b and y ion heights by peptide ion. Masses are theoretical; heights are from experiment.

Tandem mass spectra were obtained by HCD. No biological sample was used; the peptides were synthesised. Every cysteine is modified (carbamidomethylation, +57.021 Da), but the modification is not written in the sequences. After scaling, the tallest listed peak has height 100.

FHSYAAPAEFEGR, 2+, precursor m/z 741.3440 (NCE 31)
mz 175.12 intensity 5 "y1+"
mz 232.14 intensity 8 "y2+"
mz 285.13 intensity 100 "b2+"
mz 361.18 intensity 1 "y3+"
mz 372.17 intensity 23 "b3+"
mz 508.25 intensity 7 "y4+"
mz 535.23 intensity 3 "b4+"
mz 606.27 intensity 7 "b5+"
mz 637.29 intensity 2 "y5+"
mz 667.81 intensity 15 "y12++"
mz 677.30 intensity 8 "b6+"
mz 708.33 intensity 2 "y6+"
mz 805.38 intensity 45 "y7+"
mz 876.42 intensity 26 "y8+"
mz 947.46 intensity 27 "y9+"
mz 1110.52 intensity 32 "y10+"
mz 1197.55 intensity 83 "y11+"

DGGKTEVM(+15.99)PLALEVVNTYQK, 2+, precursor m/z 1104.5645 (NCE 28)
mz 275.17 intensity 14 "y2+"
mz 358.17 intensity 21 "b4+"
mz 438.23 intensity 21 "y3+"
mz 459.22 intensity 14 "b5+"
mz 539.28 intensity 14 "y4+"
mz 588.26 intensity 29 "b6+"
mz 653.33 intensity 43 "y5+"
mz 687.33 intensity 64 "b7+"
mz 752.39 intensity 36 "y6+"
mz 834.37 intensity 71 "b8+"
mz 851.46 intensity 14 "y7+"
mz 980.50 intensity 36 "y8+"
mz 1018.54 intensity 7 "y18++"
mz 1044.50 intensity 14 "b10+"
mz 1047.05 intensity 43 "y19++"
mz 1093.59 intensity 36 "y9+"
mz 1115.54 intensity 14 "b11+"
mz 1164.63 intensity 29 "y10+"
mz 1228.62 intensity 14 "b12+"
mz 1374.76 intensity 100 "y12+"
mz 1456.74 intensity 7 "b14+"
mz 1521.80 intensity 29 "y13+"

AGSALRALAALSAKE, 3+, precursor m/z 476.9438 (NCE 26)
mz 129.07 intensity 27 "b2+"
mz 148.06 intensity 9 "y1+"
mz 216.10 intensity 12 "b3+"
mz 217.62 intensity 3 "y4++"
mz 274.16 intensity 20 "y5++"
mz 276.16 intensity 23 "y2+"
mz 278.66 intensity 2 "b6++"
mz 287.14 intensity 7 "b4+"
mz 309.68 intensity 8 "y6++"
mz 314.18 intensity 9 "b7++"
mz 345.20 intensity 6 "y7++"
mz 347.19 intensity 20 "y3+"
mz 370.72 intensity 13 "b8++"
mz 406.24 intensity 19 "b9++"
mz 434.22 intensity 100 "y4+"
mz 441.76 intensity 13 "b10++"
mz 498.30 intensity 3 "b11++"
mz 515.31 intensity 11 "y10++"
mz 541.82 intensity 2 "b12++"
mz 547.31 intensity 53 "y5+"
mz 556.32 intensity 6 "b6+"
mz 571.85 intensity 75 "y11++"
mz 607.37 intensity 28 "y12++"
mz 618.35 intensity 37 "y6+"
mz 627.36 intensity 15 "b7+"
mz 650.88 intensity 83 "y13++"
mz 679.39 intensity 73 "y14++"
mz 689.38 intensity 39 "y7+"
mz 740.44 intensity 16 "b8+"
mz 802.47 intensity 1 "y8+"
mz 811.48 intensity 19 "b9+"
mz 873.50 intensity 1 "y9+"
mz 882.52 intensity 23 "b10+"
mz 1082.63 intensity 2 "b12+"

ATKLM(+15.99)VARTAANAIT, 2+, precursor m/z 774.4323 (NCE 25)
mz 233.15 intensity 3 "y2+"
mz 414.27 intensity 3 "b4+"
mz 561.31 intensity 1 "b5+"
mz 565.82 intensity 3 "b11++"
mz 622.84 intensity 21 "b12++"
mz 658.36 intensity 100 "b13++"
mz 660.37 intensity 1 "b6+"
mz 688.39 intensity 4 "y13++"
mz 714.90 intensity 68 "b14++"
mz 888.49 intensity 3 "y9+"
mz 987.56 intensity 1 "y10+"
mz 1059.60 intensity 3 "b10+"
mz 1130.64 intensity 3 "b11+"
mz 1134.59 intensity 3 "y11+"
mz 1247.68 intensity 3 "y12+"
mz 1315.72 intensity 4 "b13+"

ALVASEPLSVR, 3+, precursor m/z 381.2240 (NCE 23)
mz 175.12 intensity 16 "y1+"
mz 185.13 intensity 38 "b2+"
mz 284.20 intensity 18 "b3+"
mz 286.18 intensity 87 "y5++"
mz 355.23 intensity 8 "b4+"
mz 361.22 intensity 23 "y3+"
mz 442.27 intensity 5 "b5+"
mz 474.30 intensity 21 "y4+"
mz 571.36 intensity 100 "y5+"
mz 700.40 intensity 5 "y6+"
mz 787.43 intensity 28 "y7+"
mz 858.47 intensity 11 "y8+"

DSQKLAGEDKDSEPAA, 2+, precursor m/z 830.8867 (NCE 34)
mz 161.09 intensity 9 "y2+"
mz 203.07 intensity 7 "b2+"
mz 258.14 intensity 100 "y3+"
mz 331.12 intensity 10 "b3+"
mz 387.19 intensity 2 "y4+"
mz 459.22 intensity 9 "b4+"
mz 572.30 intensity 31 "b5+"
mz 594.28 intensity 4 "b11++"
mz 637.80 intensity 2 "b12++"
mz 643.34 intensity 17 "b6+"
mz 665.83 intensity 3 "y13++"
mz 700.36 intensity 2 "b7+"
mz 702.32 intensity 4 "b13++"
mz 717.34 intensity 4 "y7+"
mz 750.84 intensity 3 "b14++"
mz 773.37 intensity 1 "y15++"
mz 786.36 intensity 2 "b15++"
mz 829.41 intensity 3 "b8+"
mz 944.43 intensity 5 "b9+"
mz 1018.43 intensity 8 "y10+"
mz 1072.53 intensity 2 "b10+"
mz 1089.47 intensity 11 "y11+"
mz 1187.55 intensity 2 "b11+"
mz 1202.55 intensity 6 "y12+"
mz 1274.59 intensity 2 "b12+"
mz 1330.65 intensity 1 "y13+"
mz 1403.63 intensity 7 "b13+"

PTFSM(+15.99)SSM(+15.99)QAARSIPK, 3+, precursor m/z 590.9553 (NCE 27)
mz 147.11 intensity 23 "y1+"
mz 199.11 intensity 54 "b2+"
mz 244.17 intensity 100 "y2+"
mz 346.18 intensity 7 "b3+"
mz 433.21 intensity 5 "b4+"
mz 509.28 intensity 3 "y9++"
mz 552.80 intensity 6 "y10++"
mz 580.24 intensity 4 "b5+"
mz 596.31 intensity 14 "y11++"
mz 600.38 intensity 3 "y5+"
mz 664.29 intensity 10 "b12++"
mz 669.83 intensity 16 "y12++"
mz 671.42 intensity 10 "y6+"
mz 707.81 intensity 33 "b13++"
mz 713.34 intensity 49 "y13++"
mz 742.46 intensity 8 "y7+"
mz 764.35 intensity 14 "b14++"
mz 786.88 intensity 100 "y14++"
mz 837.40 intensity 64 "y15++"
mz 870.52 intensity 4 "y8+"
mz 901.34 intensity 3 "b8+"

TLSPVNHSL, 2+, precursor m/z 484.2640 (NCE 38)
mz 110.07 intensity 31 "immonium H"
mz 132.10 intensity 9 "y1+"
mz 215.14 intensity 100 "b2+"
mz 219.13 intensity 14 "y2+"
mz 285.16 intensity 2 "y5++"
mz 302.17 intensity 13 "b3+"
mz 333.68 intensity 45 "y6++"
mz 356.19 intensity 62 "y3+"
mz 377.20 intensity 3 "y7++"
mz 470.24 intensity 45 "y4+"
mz 569.30 intensity 21 "y5+"
mz 666.36 intensity 38 "y6+"
mz 753.39 intensity 32 "y7+"

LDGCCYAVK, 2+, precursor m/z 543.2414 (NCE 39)
mz 147.11 intensity 100 "y1+"
mz 229.12 intensity 76 "b2+"
mz 246.18 intensity 57 "y2+"
mz 286.14 intensity 11 "b3+"
mz 317.22 intensity 84 "y3+"
mz 400.68 intensity 5 "y6++"
mz 446.17 intensity 1 "b4+"
mz 480.28 intensity 53 "y4+"
mz 606.20 intensity 1 "b5+"
mz 640.31 intensity 63 "y5+"
mz 800.34 intensity 19 "y6+"
mz 857.36 intensity 84 "y7+"
mz 972.39 intensity 85 "y8+"

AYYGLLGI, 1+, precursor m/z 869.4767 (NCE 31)
mz 132.10 intensity 4 "y1+"
mz 189.12 intensity 10 "y2+"
mz 235.11 intensity 39 "b2+"
mz 302.21 intensity 24 "y3+"
mz 398.17 intensity 17 "b3+"
mz 415.29 intensity 5 "y4+"
mz 455.19 intensity 100 "b4+"
mz 472.31 intensity 3 "y5+"
mz 568.28 intensity 49 "b5+"
mz 635.38 intensity 7 "y6+"
mz 681.36 intensity 7 "b6+"
mz 738.38 intensity 5 "b7+"

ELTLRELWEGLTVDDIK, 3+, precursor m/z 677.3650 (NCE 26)
mz 147.11 intensity 6 "y1+"
mz 243.13 intensity 12 "b2+"
mz 260.20 intensity 19 "y2+"
mz 344.18 intensity 2 "b3+"
mz 345.69 intensity 7 "y6++"
mz 375.22 intensity 7 "y3+"
mz 402.23 intensity 4 "y7++"
mz 428.25 intensity 2 "b7++"
mz 490.25 intensity 22 "y4+"
mz 495.26 intensity 2 "y9++"
mz 521.29 intensity 9 "b8++"
mz 585.81 intensity 9 "b9++"
mz 588.30 intensity 6 "y10++"
mz 589.32 intensity 34 "y5+"
mz 613.37 intensity 5 "b5+"
mz 614.32 intensity 16 "b10++"
mz 670.86 intensity 2 "b11++"
mz 690.37 intensity 95 "y6+"
mz 721.39 intensity 4 "b12++"
mz 742.41 intensity 7 "b6+"
mz 787.41 intensity 8 "y13++"
mz 803.45 intensity 18 "y7+"
mz 843.96 intensity 13 "y14++"
mz 855.49 intensity 35 "b7+"
mz 860.47 intensity 100 "y8+"
mz 894.48 intensity 75 "y15++"
mz 951.02 intensity 4 "y16++"
mz 989.51 intensity 40 "y9+"
mz 1041.57 intensity 26 "b8+"
mz 1170.62 intensity 8 "b9+"
mz 1175.59 intensity 13 "y10+"
mz 1227.64 intensity 18 "b10+"
mz 1340.72 intensity 3 "b11+"

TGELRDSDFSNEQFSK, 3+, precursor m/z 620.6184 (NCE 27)
mz 147.11 intensity 13 "y1+"
mz 159.08 intensity 33 "b2+"
mz 234.14 intensity 27 "y2+"
mz 279.16 intensity 2 "b5++"
mz 288.12 intensity 16 "b3+"
mz 336.67 intensity 2 "b6++"
mz 376.68 intensity 6 "y6++"
mz 380.19 intensity 2 "b7++"
mz 381.21 intensity 26 "y3+"
mz 401.20 intensity 2 "b4+"
mz 420.20 intensity 8 "y7++"
mz 437.70 intensity 35 "b8++"
mz 493.73 intensity 11 "y8++"
mz 509.27 intensity 22 "y4+"
mz 511.23 intensity 12 "b9++"
mz 554.75 intensity 12 "b10++"
mz 557.30 intensity 4 "b5+"
mz 611.77 intensity 4 "b11++"
mz 638.31 intensity 34 "y5+"
mz 672.33 intensity 4 "b6+"
mz 676.29 intensity 10 "b12++"
mz 730.33 intensity 15 "y12++"
mz 740.32 intensity 3 "b13++"
mz 752.36 intensity 64 "y6+"
mz 759.36 intensity 7 "b7+"
mz 786.87 intensity 42 "y13++"
mz 813.86 intensity 2 "b14++"
mz 839.39 intensity 83 "y7+"
mz 851.39 intensity 52 "y14++"
mz 857.37 intensity 4 "b15++"
mz 874.39 intensity 100 "b8+"
mz 879.90 intensity 68 "y15++"
mz 986.46 intensity 16 "y8+"
mz 1021.46 intensity 29 "b9+"
mz 1101.48 intensity 4 "y9+"
mz 1108.49 intensity 12 "b10+"
mz 1222.53 intensity 3 "b11+"
mz 1303.54 intensity 1 "y11+"
mz 1351.58 intensity 2 "b12+"

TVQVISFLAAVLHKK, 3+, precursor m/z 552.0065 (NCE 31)
mz 147.11 intensity 23 "y1+"
mz 201.12 intensity 87 "b2+"
mz 275.21 intensity 13 "y2+"
mz 329.18 intensity 27 "b3+"
mz 348.23 intensity 6 "y6++"
mz 383.75 intensity 5 "y7++"
mz 412.27 intensity 28 "y3+"
mz 428.25 intensity 14 "b4+"
mz 440.29 intensity 8 "y8++"
mz 513.83 intensity 14 "y9++"
mz 525.35 intensity 19 "y4+"
mz 557.34 intensity 59 "y10++"
mz 613.88 intensity 61 "y11++"
mz 624.42 intensity 17 "y5+"
mz 663.42 intensity 48 "y12++"
mz 695.46 intensity 36 "y6+"
mz 727.45 intensity 100 "y13++"
mz 766.49 intensity 64 "y7+"
mz 879.58 intensity 36 "y8+"
mz 1026.65 intensity 18 "y9+"
mz 1113.68 intensity 53 "y10+"
mz 1226.76 intensity 34 "y11+"